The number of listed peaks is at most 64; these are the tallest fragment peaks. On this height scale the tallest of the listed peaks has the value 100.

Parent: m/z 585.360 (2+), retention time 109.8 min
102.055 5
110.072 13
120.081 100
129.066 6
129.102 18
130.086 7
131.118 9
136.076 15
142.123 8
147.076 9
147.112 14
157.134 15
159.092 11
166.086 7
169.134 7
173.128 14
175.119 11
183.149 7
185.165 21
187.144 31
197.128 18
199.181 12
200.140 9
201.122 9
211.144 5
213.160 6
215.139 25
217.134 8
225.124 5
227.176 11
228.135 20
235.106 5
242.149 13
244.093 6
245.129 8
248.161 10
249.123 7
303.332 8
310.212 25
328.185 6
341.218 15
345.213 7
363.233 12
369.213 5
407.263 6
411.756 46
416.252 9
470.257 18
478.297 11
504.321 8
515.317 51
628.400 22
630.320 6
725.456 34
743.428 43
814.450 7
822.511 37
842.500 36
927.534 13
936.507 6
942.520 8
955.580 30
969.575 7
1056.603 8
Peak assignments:
147.11 → y1 +K
248.16 → y2 +T
515.32 → y5 +PGL
628.40 → y6 +L
743.43 → y7 +D
842.50 → y8 +V
955.58 → y9 +L
478.30 → y9^2
215.14 → b2 +LT
129.10 → y1-H2O
130.09 → y1-NH3
197.13 → b2-H2O
310.21 → b3-H2O
187.14 → a2
328.19 → LVD internal
369.21 → PGLT internal
Best candidate: LTLVDLPGLTK
Est. probability: 70%
Runners-up: LTLVDLPGITK (confidence 30%)
The I/L forms fit the peaks equally well.

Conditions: Cleavage enzyme: trypsin. Fragmentation technique: HCD.